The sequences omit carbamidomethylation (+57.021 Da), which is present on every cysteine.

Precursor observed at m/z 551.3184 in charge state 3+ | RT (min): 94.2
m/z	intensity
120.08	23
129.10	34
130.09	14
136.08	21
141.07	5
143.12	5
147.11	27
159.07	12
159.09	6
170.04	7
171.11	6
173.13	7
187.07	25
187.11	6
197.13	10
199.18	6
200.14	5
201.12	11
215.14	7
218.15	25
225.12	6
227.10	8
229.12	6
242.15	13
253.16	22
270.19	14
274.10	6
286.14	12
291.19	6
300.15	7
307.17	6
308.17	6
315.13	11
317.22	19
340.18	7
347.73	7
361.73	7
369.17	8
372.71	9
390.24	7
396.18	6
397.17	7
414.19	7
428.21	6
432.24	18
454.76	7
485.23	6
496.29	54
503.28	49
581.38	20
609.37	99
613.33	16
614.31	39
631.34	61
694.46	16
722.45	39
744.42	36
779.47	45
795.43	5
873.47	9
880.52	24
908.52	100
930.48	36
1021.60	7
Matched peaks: b8 (908.52), b5 (609.37), y6 (631.34), b4 (496.29), y5 (503.28), b7 (779.47), y6-NH3 (614.31), b6 (722.45), y7 (744.42), y9 (930.48), y1-H2O (129.10), y1 (147.11), internal GE (187.07), y2 (218.15), a8 (880.52), b2-NH3 (253.16), a5 (581.38), y3 (317.22), y4 (432.24), a6 (694.46), y6-H2O (613.33), y1-NH3 (130.09), b2 (270.19), internal IQ (242.15), internal GE-CO (159.07), internal ADV (286.14), y2-NH3 (201.12), internal QAD (315.13), y8 (873.47), y7 2+ (372.71), internal PE (227.10), b6 2+ (361.73), internal LGE (300.15), b7 2+ (390.24), internal QADV (414.19), b8 2+ (454.76), b9 (1021.60), internal PEL (340.18), internal LG (171.11), y6-H2O 2+ (307.17), internal GEIQ (428.21), internal LG-CO (143.12), y2-H2O (200.14)
Hits:
1) LRPELLGEIQADVAK (confidence 99%)
Modified residues: none; Calculated monoisotopic mass: 1650.9305 Da; Matched intensity: 86%; Cleavages seen: 12 of 14; Stretches of unproven order: L1-R2, P3-E4

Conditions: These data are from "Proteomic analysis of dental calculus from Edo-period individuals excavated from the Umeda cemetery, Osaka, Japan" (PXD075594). Sample details: organism: Homo sapiens; material: dental calculus (archaeological). Proteolysis was carried out with trypsin. Fragmentation: HCD; instrument: Q Exactive Plus.